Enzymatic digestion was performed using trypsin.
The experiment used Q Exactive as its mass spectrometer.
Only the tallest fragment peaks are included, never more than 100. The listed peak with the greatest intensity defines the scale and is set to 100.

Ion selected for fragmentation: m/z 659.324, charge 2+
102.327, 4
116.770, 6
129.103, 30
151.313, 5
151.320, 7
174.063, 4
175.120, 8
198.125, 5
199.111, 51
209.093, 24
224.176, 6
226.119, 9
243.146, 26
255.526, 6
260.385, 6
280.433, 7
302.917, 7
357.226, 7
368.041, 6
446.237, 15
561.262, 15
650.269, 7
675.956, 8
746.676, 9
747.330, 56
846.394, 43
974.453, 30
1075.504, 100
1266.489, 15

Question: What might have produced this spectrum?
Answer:
  NKTQVADDAAER (0.99)

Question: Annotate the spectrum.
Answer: 175.120: y1 | 226.119: b2-NH3 | 243.146: b2 | 446.237: y4 | 561.262: y5 | 747.330: y7 | 846.394: y8 | 974.453: y9 | 1075.504: y10

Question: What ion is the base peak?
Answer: m/z 1075.504 is y10: the last 10 residues (TQVADDAAER), charge 1+.

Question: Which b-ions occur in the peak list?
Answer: b2.